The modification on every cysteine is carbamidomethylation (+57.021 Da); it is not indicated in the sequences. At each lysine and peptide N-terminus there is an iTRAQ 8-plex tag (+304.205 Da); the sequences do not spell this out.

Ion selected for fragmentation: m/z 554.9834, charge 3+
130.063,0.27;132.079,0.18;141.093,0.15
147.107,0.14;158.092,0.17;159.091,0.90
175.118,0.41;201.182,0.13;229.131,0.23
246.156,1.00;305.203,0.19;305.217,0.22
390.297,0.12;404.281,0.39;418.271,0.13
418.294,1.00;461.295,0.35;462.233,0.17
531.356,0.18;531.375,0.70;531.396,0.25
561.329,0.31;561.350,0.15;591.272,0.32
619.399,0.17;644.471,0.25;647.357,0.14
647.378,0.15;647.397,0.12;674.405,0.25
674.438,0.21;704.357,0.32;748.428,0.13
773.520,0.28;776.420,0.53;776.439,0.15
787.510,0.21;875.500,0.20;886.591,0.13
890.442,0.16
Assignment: ILIEWLETDAR
Estimated confidence: 99%
Modified residues: only the fixed ones | Precursor error: -0.7 ppm | Bond coverage: 9 of 10 | Taxon: Felis catus | Residues the ladder does not order: T8-D9
Ions assigned:
130.063,0.27 (?);132.079,0.18 (?);141.093,0.15 (?)
147.107,0.14 (?);158.092,0.17 (y1-NH3);159.091,0.90 (immonium W)
175.118,0.41 (y1);201.182,0.13 (?);229.131,0.23 (y2-NH3)
246.156,1.00 (y2);305.203,0.19 (?);305.217,0.22 (?)
390.297,0.12 (a1);404.281,0.39 (?);418.271,0.13 (?)
418.294,1.00 (b1);461.295,0.35 (?);462.233,0.17 (y4)
531.356,0.18 (?);531.375,0.70 (b2);531.396,0.25 (?)
561.329,0.31 (?);561.350,0.15 (?);591.272,0.32 (y5)
619.399,0.17 (?);644.471,0.25 (b3);647.357,0.14 (?)
647.378,0.15 (?);647.397,0.12 (?);674.405,0.25 (?)
674.438,0.21 (?);704.357,0.32 (y6);748.428,0.13 (?)
773.520,0.28 (b4);776.420,0.53 (?);776.439,0.15 (?)
787.510,0.21 (?);875.500,0.20 (?);886.591,0.13 (?)
890.442,0.16 (y7)

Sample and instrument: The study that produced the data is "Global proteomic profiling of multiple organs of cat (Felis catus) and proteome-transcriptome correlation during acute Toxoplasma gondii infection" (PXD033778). This one is from Felis catus. Experimental condition: time: 7 days post-infection. Digested with trypsin. The peptides were measured on TripleTOF 5600.